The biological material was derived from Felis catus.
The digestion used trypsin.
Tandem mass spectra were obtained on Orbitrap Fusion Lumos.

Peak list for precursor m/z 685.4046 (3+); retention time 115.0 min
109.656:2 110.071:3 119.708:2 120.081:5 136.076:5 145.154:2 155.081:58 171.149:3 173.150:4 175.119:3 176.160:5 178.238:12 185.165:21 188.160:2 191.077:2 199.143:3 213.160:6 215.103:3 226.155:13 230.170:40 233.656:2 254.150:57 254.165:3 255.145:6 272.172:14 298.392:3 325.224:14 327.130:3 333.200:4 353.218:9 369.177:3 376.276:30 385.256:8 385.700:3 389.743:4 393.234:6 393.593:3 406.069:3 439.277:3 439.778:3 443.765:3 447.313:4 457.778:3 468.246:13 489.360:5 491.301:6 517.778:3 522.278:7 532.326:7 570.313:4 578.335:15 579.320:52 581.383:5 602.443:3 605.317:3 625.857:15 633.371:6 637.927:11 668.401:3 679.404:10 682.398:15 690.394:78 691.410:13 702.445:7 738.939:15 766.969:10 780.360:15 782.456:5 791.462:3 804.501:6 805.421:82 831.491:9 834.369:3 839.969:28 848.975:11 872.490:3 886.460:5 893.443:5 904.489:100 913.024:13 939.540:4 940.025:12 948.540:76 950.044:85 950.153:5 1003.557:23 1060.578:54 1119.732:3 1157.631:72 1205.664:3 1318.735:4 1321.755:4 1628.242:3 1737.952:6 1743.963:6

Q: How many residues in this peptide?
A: Length: 11 residues.

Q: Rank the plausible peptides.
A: (tmt)-YEEEIK(tmt)LLSDK(tmt) (confidence 0.99)

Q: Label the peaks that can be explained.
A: Y immonium 136.08 | intact tag 230.17 | y(1) 376.28 | b(1) 393.23 | y(2) 491.30 | b(2) 522.28 | y(3) 578.34 | y(6)^2 581.38 | b(6)^2 625.86 | y(7)^2 637.93 | precursor-H2O^3 679.40 | b(7)^2 682.40 | y(8)^2 702.45 | b(8)^2 738.94 | y(9)^2 766.97 | b(4) 780.36 | b(9)^2 782.46 | y(5) 804.50 | y(10)^2 831.49 | b(10)^2 839.97 | b(5) 893.44

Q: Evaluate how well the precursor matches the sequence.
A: The calculated m/z comes out at 685.4045, for an error of +0.2 ppm.